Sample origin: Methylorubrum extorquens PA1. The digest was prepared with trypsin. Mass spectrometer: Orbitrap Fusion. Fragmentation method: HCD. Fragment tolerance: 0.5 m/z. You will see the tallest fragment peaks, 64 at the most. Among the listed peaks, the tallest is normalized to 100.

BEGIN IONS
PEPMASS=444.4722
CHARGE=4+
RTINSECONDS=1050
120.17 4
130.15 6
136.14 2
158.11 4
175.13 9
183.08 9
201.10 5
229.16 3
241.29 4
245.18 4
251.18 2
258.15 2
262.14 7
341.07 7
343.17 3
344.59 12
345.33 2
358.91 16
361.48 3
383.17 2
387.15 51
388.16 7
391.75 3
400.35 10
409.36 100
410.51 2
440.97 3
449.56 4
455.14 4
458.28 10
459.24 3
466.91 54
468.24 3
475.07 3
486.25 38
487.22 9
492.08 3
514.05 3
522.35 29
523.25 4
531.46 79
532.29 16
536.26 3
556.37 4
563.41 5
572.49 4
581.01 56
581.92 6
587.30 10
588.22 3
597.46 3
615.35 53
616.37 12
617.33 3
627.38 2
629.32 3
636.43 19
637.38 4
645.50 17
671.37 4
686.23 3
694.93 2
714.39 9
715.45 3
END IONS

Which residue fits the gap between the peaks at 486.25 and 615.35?
Gap of 129.10 observed, consistent with residue mass 129.04 for glutamate (E).

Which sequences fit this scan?
RTEVEVEDERGNVSR [0.99]

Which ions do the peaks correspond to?
175.13 y1, 262.14 y2, 532.29 y5, 409.36 y7(2+), 466.91 y8(2+), 531.46 y9(2+), 581.01 y10(2+), 645.50 y11(2+), 694.93 y12(2+), 258.15 b2, 387.15 b3, 486.25 b4, 615.35 b5, 714.39 b6, 158.11 y1-NH3, 245.18 y2-NH3, 343.17 y3-H2O, 671.37 y6-NH3, 400.35 y7-H2O(2+), 522.35 y9-H2O(2+), 636.43 y11-H2O(2+), 468.24 b4-H2O, 587.30 a5, 388.16 b3 M+1, 487.22 b4 M+1, 616.37 b5 M+1, 715.45 b6 M+1

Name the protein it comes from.
YsnF/AvaK domain-containing protein (KEC54_21560, A0AAX3WEJ3), residues 271 to 285; the same sequence is also encoded elsewhere (other genes: 2).

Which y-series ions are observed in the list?
y1, y2, y5, y7, y8, y9, y10, y11 and y12.